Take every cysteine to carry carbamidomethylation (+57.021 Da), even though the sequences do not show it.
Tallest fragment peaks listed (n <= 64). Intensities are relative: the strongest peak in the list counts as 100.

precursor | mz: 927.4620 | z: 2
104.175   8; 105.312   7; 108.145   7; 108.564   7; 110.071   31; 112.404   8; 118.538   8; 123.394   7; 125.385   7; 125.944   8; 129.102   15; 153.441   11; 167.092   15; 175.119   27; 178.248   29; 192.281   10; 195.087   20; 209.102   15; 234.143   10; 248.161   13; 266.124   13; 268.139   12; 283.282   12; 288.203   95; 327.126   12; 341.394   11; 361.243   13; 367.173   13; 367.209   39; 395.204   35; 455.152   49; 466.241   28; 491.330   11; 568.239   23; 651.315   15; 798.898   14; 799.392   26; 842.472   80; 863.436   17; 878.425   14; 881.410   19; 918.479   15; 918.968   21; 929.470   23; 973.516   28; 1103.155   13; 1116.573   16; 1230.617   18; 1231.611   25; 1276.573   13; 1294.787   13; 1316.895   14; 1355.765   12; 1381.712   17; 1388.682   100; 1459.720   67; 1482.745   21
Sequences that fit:
#1 VTGHAGTNE(me)MPLQTDLR - 90%
Chemical formula: C77H128N24O27S; Precursor mass error: -0.4 ppm; Explained intensity: 57%; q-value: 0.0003; Stretches of unproven order: V1-G3, G6-T7, P11-D15
Assigned peaks: [(110.071, "imm H"), (167.092, "internal GH-CO"), (175.119, "y1"), (195.087, "internal GH"), (209.102, "internal HA"), (266.124, "internal GHA"), (288.203, "y2"), (367.173, "internal TGHA"), (367.209, "a4"), (395.204, "b4"), (466.241, "b5"), (798.898, "y14++"), (842.472, "y7"), (881.410, "b9"), (973.516, "y8"), (1116.573, "y9"), (1230.617, "y10"), (1231.611, "y10 iso1"), (1388.682, "y12"), (1459.720, "y13")]

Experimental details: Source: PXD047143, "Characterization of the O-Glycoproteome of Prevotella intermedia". The sample under study is from Prevotella intermedia ATCC 25611 = DSM 20706. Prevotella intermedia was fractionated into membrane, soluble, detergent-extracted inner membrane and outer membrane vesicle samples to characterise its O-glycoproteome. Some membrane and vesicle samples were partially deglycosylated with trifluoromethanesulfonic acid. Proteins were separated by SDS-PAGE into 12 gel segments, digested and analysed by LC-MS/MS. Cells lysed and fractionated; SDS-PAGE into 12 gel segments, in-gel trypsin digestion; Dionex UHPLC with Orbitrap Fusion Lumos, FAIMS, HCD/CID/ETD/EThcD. Proteolysis was carried out with trypsin. What were the spectra measured on? Orbitrap Fusion Lumos.